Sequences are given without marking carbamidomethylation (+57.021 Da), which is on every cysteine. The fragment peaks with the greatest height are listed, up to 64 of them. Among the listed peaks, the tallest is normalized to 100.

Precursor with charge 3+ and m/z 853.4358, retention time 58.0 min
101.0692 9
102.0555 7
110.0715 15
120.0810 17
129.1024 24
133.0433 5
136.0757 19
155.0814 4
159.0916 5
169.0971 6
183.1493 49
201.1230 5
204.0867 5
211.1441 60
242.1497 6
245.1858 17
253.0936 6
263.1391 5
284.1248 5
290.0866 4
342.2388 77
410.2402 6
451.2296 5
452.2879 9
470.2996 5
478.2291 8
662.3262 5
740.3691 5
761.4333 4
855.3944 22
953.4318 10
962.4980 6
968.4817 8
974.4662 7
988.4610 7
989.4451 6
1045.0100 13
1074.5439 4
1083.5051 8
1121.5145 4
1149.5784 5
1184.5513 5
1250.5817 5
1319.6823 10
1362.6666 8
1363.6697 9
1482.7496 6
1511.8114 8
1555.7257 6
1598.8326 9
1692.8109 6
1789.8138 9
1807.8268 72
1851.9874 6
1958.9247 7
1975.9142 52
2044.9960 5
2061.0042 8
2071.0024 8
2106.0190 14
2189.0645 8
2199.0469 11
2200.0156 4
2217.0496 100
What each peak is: y_2 = 245.1858, y_3 = 342.2388, y_4 = 470.2996, b_7 = 740.3691, b_8 = 855.3944, b_9 = 968.4817, b_10 = 1083.5051, b_11 = 1184.5513, b_15 = 1555.7257, b_16 = 1692.8109, b_17 = 1807.8268, b_19 = 1975.9142, b_19(2+) = 988.4610, b_20(2+) = 1045.0100, b_21 = 2217.0496, y_4-18 = 452.2879, b_17-18 = 1789.8138, b_20-18 = 2071.0024, b_21-18 = 2199.0469, b_21-17 = 2200.0156, a_21 = 2189.0645, int PA = 169.0971, int PL-28 = 183.1493, int PL = 211.1441, int LQ = 242.1497, int HD = 253.0936, int DPA = 284.1248, int PALQ = 410.2402, immonium H = 110.0715
Top candidate: GDRQSPVDIDTATAQHDPALQPLL (secure, 99%)
PTMs: none | Share of listed intensity explained: 69% | Precursor neutral mass: 2557.286 Da | Order not fixed by the main ion series: G1-V7, A12-Q15, P18-A19

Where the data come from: Sample species: Mus musculus. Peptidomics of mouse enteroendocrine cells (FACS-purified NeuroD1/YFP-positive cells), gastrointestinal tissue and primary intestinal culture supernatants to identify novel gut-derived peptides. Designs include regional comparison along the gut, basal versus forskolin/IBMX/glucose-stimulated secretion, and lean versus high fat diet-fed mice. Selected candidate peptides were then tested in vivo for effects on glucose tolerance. Proteolytic digestion was not part of the sample preparation. Acquisition instrument: Q Exactive.